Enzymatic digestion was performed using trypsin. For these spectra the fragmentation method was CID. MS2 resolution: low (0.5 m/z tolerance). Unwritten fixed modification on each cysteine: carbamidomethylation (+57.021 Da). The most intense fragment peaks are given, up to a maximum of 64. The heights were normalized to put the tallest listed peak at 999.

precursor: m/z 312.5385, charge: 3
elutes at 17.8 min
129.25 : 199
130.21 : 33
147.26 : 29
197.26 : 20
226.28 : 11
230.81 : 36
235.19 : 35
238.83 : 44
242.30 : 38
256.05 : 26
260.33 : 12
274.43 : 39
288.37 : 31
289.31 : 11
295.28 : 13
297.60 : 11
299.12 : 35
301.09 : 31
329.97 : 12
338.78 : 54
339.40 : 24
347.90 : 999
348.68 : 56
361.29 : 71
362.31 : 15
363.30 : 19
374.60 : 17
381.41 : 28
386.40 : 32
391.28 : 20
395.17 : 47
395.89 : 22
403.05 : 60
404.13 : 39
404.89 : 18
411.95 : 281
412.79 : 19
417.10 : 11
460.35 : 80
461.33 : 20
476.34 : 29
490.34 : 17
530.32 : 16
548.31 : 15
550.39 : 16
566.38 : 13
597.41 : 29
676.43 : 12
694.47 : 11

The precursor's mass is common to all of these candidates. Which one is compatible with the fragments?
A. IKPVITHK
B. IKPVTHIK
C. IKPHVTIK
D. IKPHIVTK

Answer C: IKPHVTIK. Matched ions (b and y): 9 for A, 13 for B, 19 for C and 14 for D.

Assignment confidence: confident
Ions assigned: {"y1+": 147.26, "y3+": 361.29, "y4+": 460.35, "y4++": 230.81, "y5+": 597.41, "y6+": 694.47, "y6++": 347.90, "y7++": 411.95, "b4+": 476.34, "b4++": 238.83, "b5++": 288.37, "y1-H2O+": 129.25, "y3+ M+1": 362.31, "y4+ M+1": 461.33}